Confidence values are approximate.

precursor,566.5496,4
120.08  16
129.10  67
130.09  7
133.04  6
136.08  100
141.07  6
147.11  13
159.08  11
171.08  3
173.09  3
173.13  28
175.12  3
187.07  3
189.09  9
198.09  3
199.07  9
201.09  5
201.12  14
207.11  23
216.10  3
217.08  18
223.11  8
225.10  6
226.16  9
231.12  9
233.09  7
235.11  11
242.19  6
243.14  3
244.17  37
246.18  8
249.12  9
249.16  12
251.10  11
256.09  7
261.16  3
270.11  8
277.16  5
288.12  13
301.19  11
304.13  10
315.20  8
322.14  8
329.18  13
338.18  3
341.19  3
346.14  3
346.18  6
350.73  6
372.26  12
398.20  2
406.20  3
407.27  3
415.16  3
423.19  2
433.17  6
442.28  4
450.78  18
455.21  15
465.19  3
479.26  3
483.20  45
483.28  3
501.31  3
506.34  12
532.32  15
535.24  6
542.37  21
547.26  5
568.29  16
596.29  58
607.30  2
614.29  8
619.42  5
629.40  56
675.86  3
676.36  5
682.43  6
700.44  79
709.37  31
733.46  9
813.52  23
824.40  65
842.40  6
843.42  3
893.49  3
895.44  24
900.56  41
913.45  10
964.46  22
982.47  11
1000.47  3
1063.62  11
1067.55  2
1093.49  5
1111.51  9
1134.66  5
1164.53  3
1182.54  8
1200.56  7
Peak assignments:
147.11,y1 +K
244.17,y2 +P
372.26,y3 +K
542.37,y5 +GL
629.40,y6 +S
315.20,y6^2
700.44,y7 +A
350.73,y7^2
813.52,y8 +I
407.27,y8^2
900.56,y9 +S
450.78,y9^2
1063.62,y10 +Y
532.32,y10^2
1134.66,y11 +A
675.86,y13^2 +SE
251.10,b4^2
614.29,b5 +L
842.40,b7 +LD
913.45,b8 +A
1000.47,b9 +S
1200.56,b11 +EA
129.10,y1-H2O
130.09,y1-NH3
226.16,y2-H2O
682.43,y7-H2O
442.28,y9-NH3^2
346.14,b3-H2O
483.20,b4-H2O
596.29,b5-H2O
709.37,b6-H2O
824.40,b7-H2O
895.44,b8-H2O
982.47,b9-H2O
1111.51,b10-H2O
1182.54,b11-H2O
249.12,a2
141.07,int. AS-H2O
159.08,int. AS
173.09,int. EA-CO
173.13,int. SI-CO
187.07,int. DA
189.09,int. SE-CO
198.09,int. ASG-H2O
199.07,int. SE-H2O
201.09,int. EA
201.12,int. SI
207.11,int. FS-CO
216.10,int. ASG
217.08,int. SE
225.10,int. SH
235.11,int. FS
242.19,int. LK
270.11,int. ASE-H2O
288.12,int. ASE
304.13,int. AYS-H2O
322.14,int. AYS
329.18,int. IASG
338.18,int. SHL
479.26,int. HLLD
120.08,immonium F
136.08,immonium Y
676.36,y13^2 isotope
Match: EFSHLLDASEAYSIASGLKPK
Confidence: confident
Close rivals: none
PTMs: none
Error: +7.1 ppm
Cleavages seen: 15 of 20
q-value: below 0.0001
Neutral mass: 2262.169 Da
Residues the ladder does not order: E1-H4, L6-D7, G17-L18

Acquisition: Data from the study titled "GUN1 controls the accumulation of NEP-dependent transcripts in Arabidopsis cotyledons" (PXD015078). Organism of origin: Arabidopsis thaliana. The peptides come from proteins digested with trypsin. Instrument | Q Exactive.